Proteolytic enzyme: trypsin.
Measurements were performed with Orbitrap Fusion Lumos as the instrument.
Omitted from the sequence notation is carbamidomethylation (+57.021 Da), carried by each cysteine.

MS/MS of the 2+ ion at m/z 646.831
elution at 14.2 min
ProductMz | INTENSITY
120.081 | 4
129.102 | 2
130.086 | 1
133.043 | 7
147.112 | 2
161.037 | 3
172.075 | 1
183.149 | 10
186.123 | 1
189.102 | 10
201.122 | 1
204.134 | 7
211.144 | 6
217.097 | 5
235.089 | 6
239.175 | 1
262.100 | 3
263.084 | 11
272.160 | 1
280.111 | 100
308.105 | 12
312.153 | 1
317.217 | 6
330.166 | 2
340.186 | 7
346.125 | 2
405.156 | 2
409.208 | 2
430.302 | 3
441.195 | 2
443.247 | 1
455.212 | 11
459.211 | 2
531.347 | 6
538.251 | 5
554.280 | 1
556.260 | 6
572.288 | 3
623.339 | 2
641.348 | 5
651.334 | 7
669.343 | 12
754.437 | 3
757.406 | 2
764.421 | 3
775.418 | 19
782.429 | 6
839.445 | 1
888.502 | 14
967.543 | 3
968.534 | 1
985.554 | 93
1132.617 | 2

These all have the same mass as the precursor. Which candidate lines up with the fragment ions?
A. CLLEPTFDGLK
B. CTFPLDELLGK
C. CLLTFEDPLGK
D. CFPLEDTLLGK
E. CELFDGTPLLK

Option: D; peptide: CFPLEDTLLGK. Matches among the b and y ions: 3 for A, 5 for B, 4 for C, 11 for D and 2 for E.

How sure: confident
Peak labels:
a2	280.111
y9	985.554
y7	775.418
y8	888.502
b2	308.105
internal PLEDTL	669.343
internal PLED	455.212
internal PL-CO	183.149
y2	204.134
a1	133.043
internal PLE	340.186
y5	531.347
y3	317.217
internal PLEDT	556.260
internal PL	211.144
imm. F	120.081
y4	430.302
y9-H2O	967.543
y1-H2O	129.102
y7-H2O	757.406
y1	147.112
b3	405.156
internal EDT	346.125
internal DTL	330.166
y10	1132.617
y2-H2O	186.123
internal DTL-H2O	312.153
y9-NH3	968.534
internal DTLL	443.247
y1-NH3	130.086